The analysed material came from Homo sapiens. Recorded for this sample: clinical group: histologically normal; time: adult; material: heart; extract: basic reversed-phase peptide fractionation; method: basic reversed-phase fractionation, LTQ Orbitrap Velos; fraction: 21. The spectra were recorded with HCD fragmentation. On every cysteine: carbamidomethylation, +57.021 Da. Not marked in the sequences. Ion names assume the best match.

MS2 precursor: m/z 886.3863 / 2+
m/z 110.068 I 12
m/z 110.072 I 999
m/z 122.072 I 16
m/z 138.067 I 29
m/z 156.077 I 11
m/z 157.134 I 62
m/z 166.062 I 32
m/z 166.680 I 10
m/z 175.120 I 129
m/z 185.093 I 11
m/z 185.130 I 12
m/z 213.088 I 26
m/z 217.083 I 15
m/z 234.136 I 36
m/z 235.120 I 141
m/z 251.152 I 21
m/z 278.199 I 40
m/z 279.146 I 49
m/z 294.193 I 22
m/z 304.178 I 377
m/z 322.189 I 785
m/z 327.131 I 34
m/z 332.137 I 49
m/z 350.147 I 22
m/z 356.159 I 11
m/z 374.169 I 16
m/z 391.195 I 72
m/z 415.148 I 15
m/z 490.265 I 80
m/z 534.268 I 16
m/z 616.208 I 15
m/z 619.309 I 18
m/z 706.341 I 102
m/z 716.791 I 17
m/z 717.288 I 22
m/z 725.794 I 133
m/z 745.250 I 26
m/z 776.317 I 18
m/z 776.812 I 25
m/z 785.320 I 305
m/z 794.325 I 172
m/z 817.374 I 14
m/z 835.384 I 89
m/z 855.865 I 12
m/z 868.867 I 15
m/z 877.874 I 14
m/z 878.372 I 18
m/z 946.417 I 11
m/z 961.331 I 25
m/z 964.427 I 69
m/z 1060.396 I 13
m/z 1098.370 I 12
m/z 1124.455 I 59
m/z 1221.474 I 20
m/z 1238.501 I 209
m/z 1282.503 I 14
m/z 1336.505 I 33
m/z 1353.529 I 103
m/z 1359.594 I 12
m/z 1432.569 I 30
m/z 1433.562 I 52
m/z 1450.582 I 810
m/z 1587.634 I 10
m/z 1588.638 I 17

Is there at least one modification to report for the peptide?
No.

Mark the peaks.
y1 175.120, y3 391.195, y4 490.265, y5 619.309, y6 706.341, y7 835.384, y8 964.427, y9 1124.455, y10 1238.501, y11 1353.529, y12 1450.582, y12++ 725.794, y13 1587.634, y13++ 794.325, b2 185.130, b3 322.189, b5 534.268, b11 1282.503, y3-NH3 374.169, y7-H2O 817.374, y8-H2O 946.417, y10-NH3 1221.474, y11-NH3 1336.505, y12-H2O 1432.569, y12-NH3 1433.562, y12-H2O++ 716.791, y12-NH3++ 717.288, y13-H2O++ 785.320, b3-H2O 304.178, a2 157.134, a3 294.193, precursor-NH3++ 877.874, int(PD-CO) 185.093, int(PD) 213.088, int(ES) 217.083, int(HP) 235.120, int(IH) 251.152, int(PDN) 327.131, int(HPD) 350.147, int(PDNCE) 616.208, int(PDNCEE) 745.250, immonium H 110.072, precursor-NH3++ isotope 878.372, y13 isotope 1588.638

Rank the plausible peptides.
AIHPDNCEESEVSER (near certain)

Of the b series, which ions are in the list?
b2, b3, b5 and b11.